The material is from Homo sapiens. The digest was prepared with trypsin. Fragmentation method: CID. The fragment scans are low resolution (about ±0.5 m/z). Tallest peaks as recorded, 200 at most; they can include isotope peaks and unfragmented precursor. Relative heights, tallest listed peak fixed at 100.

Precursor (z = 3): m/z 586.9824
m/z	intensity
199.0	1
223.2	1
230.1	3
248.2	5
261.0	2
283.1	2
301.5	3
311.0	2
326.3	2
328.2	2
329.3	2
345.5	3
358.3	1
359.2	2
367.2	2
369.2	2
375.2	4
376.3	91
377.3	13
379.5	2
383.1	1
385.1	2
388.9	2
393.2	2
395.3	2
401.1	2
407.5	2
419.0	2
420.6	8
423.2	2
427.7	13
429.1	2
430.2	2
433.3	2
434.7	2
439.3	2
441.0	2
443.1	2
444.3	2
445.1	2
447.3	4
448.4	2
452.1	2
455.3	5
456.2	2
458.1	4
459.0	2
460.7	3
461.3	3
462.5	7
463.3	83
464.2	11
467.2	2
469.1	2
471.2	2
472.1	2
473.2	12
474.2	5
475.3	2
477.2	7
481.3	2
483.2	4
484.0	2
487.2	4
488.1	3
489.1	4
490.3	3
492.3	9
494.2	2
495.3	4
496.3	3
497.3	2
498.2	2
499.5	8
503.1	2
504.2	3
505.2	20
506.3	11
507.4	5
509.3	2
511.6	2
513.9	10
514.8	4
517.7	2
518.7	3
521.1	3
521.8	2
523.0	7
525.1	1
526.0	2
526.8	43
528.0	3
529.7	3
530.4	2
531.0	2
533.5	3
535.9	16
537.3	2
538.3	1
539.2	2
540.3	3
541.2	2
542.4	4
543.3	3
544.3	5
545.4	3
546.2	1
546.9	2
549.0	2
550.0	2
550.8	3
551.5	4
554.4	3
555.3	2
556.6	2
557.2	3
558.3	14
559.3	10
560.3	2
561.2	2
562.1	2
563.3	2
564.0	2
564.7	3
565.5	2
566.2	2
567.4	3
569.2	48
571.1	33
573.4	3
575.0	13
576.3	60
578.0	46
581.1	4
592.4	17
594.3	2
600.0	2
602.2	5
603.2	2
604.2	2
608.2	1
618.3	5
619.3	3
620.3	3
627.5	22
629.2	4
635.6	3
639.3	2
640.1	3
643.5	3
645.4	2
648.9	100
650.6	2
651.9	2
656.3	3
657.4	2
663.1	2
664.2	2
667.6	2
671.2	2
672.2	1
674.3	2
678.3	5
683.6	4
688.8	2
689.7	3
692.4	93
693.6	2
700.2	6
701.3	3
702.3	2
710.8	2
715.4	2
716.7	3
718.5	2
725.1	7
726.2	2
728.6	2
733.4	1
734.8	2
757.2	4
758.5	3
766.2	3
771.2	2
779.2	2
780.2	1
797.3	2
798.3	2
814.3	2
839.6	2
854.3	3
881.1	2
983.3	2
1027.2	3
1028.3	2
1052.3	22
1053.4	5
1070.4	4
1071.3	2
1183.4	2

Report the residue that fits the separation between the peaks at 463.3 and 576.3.
The interval measures 113.0 and matches leucine or isoleucine (L/I), residue mass 113.1.

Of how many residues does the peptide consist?
Peptide length = 11 residues.

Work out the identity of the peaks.
y1 (376.3), y2 (463.3), y3 (576.3), b5 (854.3), b5^2 (427.7), b6^2 (492.3), b7 (1070.4), b7^2 (535.9), b8^2 (592.4), b9^2 (648.9), b10^2 (692.4), y3-18 (558.3), b7-18 (1052.3), b7-18^2 (526.8), y1 isotope (377.3), y2 isotope (464.2), b7-18 isotope (1053.4), b7 isotope (1071.3)

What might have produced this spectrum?
  [TMT6plex]-YSNMEESLLSK[TMT6plex] - 0.99

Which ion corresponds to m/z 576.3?
For m/z 576.3, the assignment is y3: the last 3 residues (LSK), charge 1+.